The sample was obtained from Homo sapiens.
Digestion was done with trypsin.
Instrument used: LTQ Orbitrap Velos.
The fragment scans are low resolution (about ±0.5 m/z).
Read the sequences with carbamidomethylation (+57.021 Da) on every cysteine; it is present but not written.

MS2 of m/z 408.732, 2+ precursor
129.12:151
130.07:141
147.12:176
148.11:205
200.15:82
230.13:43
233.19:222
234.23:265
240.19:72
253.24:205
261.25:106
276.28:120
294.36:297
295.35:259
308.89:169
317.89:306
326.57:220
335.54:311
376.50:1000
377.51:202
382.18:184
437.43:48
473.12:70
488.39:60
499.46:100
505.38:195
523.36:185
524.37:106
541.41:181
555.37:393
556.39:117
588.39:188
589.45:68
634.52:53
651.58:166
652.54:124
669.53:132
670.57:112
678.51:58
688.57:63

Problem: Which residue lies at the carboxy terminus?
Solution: The residue is glutamate (E).

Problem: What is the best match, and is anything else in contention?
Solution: QTRLGLE
Posterior probability: 0.95

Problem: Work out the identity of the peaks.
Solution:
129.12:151 unknown
130.07:141 unknown
147.12:176 unknown
148.11:205 y1
200.15:82 unknown
230.13:43 b2
233.19:222 unknown
234.23:265 unknown
240.19:72 unknown
253.24:205 unknown
261.25:106 y2
276.28:120 unknown
294.36:297 y5++
295.35:259 unknown
308.89:169 unknown
317.89:306 y3
326.57:220 unknown
335.54:311 b6++
376.50:1000 unknown
377.51:202 unknown
382.18:184 unknown
437.43:48 unknown
473.12:70 unknown
488.39:60 unknown
499.46:100 b4
505.38:195 unknown
523.36:185 unknown
524.37:106 unknown
541.41:181 unknown
555.37:393 unknown
556.39:117 unknown
588.39:188 unknown
589.45:68 unknown
634.52:53 unknown
651.58:166 b6-H2O
652.54:124 unknown
669.53:132 b6
670.57:112 unknown
678.51:58 unknown
688.57:63 y6

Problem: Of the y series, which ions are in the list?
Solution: y1, y2, y3, y5 and y6.